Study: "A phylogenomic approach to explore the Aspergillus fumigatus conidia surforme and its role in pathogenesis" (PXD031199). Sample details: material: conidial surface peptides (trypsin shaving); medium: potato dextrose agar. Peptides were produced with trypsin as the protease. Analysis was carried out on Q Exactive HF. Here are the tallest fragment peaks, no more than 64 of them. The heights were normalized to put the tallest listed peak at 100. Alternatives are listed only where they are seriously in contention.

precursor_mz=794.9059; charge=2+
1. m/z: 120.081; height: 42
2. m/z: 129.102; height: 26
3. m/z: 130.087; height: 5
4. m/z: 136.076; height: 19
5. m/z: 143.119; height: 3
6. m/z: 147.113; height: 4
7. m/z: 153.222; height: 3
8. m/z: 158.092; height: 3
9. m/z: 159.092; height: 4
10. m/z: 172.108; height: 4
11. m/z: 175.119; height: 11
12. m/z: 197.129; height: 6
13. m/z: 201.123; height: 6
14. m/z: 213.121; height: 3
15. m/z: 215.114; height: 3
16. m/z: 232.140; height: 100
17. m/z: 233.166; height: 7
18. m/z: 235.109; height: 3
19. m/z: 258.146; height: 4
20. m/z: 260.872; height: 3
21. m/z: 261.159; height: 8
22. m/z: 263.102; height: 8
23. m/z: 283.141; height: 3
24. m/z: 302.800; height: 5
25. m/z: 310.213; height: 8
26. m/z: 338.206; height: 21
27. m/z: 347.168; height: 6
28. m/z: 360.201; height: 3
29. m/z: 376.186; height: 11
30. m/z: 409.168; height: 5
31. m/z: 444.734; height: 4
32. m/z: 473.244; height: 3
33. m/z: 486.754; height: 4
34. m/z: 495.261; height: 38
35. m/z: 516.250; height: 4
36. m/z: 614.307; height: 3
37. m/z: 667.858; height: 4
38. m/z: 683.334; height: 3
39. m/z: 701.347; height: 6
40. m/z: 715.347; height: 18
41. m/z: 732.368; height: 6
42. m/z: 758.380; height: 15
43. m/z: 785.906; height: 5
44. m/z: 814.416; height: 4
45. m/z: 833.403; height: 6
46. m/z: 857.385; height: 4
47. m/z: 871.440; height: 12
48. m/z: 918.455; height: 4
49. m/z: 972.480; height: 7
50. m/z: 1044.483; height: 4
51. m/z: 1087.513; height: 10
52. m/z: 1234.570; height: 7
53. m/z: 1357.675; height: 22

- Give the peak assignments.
  y2+ = 232.14 | imm(F) = 120.08 | y9++ = 495.26 | b12+ = 1357.68 | b3+ = 338.21 | y6-NH3+ = 715.35 | b7+ = 758.38 | y8-NH3+ = 871.44 | int(IFD) = 376.19 | y1+ = 175.12 | y10-NH3+ = 1087.51 | int(FD) = 263.10 | int(IF) = 261.16 | a3+ = 310.21 | y11-NH3+ = 1234.57 | y9-NH3+ = 972.48 | int(IF-CO) = 233.17 | y6+ = 732.37 | int(VT) = 201.12 | a2+ = 197.13 | b6+ = 701.35 | y3+ = 347.17 | precursor-H2O++ = 785.91 | y7-NH3+ = 814.42 | y9-NH3++ = 486.75 | y8++ = 444.73 | int(TGV) = 258.15 | y5-NH3+ = 614.31 | y2-NH3+ = 215.11 | b6-H2O+ = 683.33 | y1-NH3+ = 158.09 | int(FD-CO) = 235.11

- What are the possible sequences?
    [-17.0265]-QIIFDTGVTQRDGR, near certain

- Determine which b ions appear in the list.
  b3, b6, b7 and b12.

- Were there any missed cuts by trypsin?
  1 found, after R11.